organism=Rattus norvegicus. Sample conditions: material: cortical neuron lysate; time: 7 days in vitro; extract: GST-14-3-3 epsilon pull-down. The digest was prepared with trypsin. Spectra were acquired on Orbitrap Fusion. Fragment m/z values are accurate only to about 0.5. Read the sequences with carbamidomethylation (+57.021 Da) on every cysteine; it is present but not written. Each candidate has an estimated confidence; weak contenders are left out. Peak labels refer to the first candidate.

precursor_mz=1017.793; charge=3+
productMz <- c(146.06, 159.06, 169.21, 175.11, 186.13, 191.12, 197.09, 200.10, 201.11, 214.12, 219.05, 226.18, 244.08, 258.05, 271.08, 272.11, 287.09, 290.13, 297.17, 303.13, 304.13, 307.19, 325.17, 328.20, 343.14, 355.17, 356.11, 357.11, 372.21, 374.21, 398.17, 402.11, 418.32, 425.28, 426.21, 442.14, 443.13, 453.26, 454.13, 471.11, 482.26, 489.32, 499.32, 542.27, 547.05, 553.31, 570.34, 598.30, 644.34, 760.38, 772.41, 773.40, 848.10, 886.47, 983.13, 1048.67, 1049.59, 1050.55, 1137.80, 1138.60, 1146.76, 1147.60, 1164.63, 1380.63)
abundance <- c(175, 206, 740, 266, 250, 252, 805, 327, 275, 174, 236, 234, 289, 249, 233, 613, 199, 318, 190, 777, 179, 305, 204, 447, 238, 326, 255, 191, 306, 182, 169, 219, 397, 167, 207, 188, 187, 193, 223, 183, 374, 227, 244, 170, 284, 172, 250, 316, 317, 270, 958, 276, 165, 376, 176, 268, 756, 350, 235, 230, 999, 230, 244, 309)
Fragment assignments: 303.13: y2+ | 418.32: y3+ | 489.32: y4+ | 772.41: y6+ | 886.47: y7+ | 1049.59: y8+ | 1164.63: y9+ | 1380.63: y11+ | 542.27: y14+++ | 848.10: y15++ | 983.13: y18++ | 1048.67: y19++ | 1146.76: y21++ | 219.05: b2+ | 290.13: b3+ | 760.38: b7+ | 272.11: b3-H2O+ | 191.12: a2+ | 159.06: Imm-W | 773.40: y6+ M+1 | 1050.55: y8+ M+1
Best hit: MSAQENVPVMNGVAGADSEDYNPWADRK (99%)
Mods: none
Formula: C128H195N37O46S2
Calculated monoisotopic mass: 3050.3498 Da
Residues the ladder does not order: M1-S2, Q4-V7, P8-V9, N11-V13, G15-D17, S18-E19, P23-W24, R27-K28